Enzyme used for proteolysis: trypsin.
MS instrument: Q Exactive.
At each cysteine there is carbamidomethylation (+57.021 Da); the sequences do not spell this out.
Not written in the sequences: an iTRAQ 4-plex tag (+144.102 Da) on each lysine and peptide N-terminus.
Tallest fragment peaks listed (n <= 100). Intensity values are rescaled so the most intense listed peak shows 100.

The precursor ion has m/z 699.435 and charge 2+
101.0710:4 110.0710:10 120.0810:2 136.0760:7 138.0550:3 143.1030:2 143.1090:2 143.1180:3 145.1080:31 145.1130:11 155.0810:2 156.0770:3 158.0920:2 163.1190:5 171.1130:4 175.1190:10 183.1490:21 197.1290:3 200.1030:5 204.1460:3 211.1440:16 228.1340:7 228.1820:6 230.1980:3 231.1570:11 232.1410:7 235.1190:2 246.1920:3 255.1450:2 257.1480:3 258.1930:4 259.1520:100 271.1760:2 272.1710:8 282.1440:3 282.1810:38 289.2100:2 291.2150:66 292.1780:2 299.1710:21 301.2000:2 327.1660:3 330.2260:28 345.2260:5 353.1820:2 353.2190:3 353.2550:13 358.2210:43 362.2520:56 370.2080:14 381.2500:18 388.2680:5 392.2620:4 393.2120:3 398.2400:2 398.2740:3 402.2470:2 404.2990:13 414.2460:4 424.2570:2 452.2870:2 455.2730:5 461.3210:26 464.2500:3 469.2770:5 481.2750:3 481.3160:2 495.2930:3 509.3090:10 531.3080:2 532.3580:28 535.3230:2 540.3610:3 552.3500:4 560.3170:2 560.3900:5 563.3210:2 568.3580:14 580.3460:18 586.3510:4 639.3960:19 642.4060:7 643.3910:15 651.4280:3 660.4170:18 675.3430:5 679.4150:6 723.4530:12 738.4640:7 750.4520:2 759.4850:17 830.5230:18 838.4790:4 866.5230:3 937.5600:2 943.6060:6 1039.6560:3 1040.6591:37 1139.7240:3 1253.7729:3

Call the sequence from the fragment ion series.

Charge 2+ and m/z 699.435 put the neutral mass of the precursor at 1396.855 Da.

The y-ion series, read from the C-terminus, with a start of 19.018 (water plus a proton):
y1 291.2150: +272.1972 = K(+144.10)
y2 362.2520: +71.0370 = A
y3 461.3210: +99.0690 = V
y4 532.3580: +71.0370 = A
y5 660.4170: +128.0590 = Q
y6 759.4850: +99.0680 = V
y7 830.5230: +71.0380 = A
y8 943.6060: +113.0830 = L/I
y9 1040.6591: +97.0531 = P
y10 1139.7240: +99.0649 = V
Subtracting the last y ion from MH+: 258.14 = N with the terminal +144.10

Stepping through the b ions from the N-terminus, beginning from a proton (1.007):
b1 259.1520: +258.1447 = N with the terminal +144.10
b2 358.2210: +99.0690 = V
b3 455.2730: +97.0520 = P
b4 568.3580: +113.0850 = L/I
b5 639.3960: +71.0380 = A
b6 738.4640: +99.0680 = V
b7 866.5230: +128.0590 = Q
b8 937.5600: +71.0370 = A
Delta mass, final b ion to full peptide (MH+ minus water): 442.29 = residues not identified by this step

The peptide NVPIAVQAVAK is the match, with a theoretical mass of 1396.865 Da. These steps cannot tell L from I.

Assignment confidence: confident
Peak labels: 259.1520 (b1), 291.2150 (y1), 362.2520 (y2), 358.2210 (b2), 282.1810 (int PIA), 1040.6591 (y9), 145.1080 (cleaved tag), 532.3580 (y4), 330.2260 (a2), 461.3210 (y3), 299.1710 (int AVQ), 183.1490 (int PI-28), 639.3960 (b5), 660.4170 (y5), 381.2500 (int VPIA), 580.3460 (int PIAVQA), 830.5230 (y7), 759.4850 (y6), 211.1440 (int PI), 643.3910 (y5-17), 370.2080 (int AVQA), 568.3580 (b4), 231.1570 (a1), 509.3090 (int PIAVQ), 738.4640 (b6), 228.1340 (int VQ), 943.6060 (y8), 200.1030 (int QA), 455.2730 (b3), 345.2260 (y2-17), 171.1130 (int AV), 101.0710 (Imm-Q), 866.5230 (b7), 1139.7240 (y10), 540.3610 (a4), 197.1290 (int VP), 143.1180 (int AV-28), 398.2400 (int VQAV), 937.5600 (b8)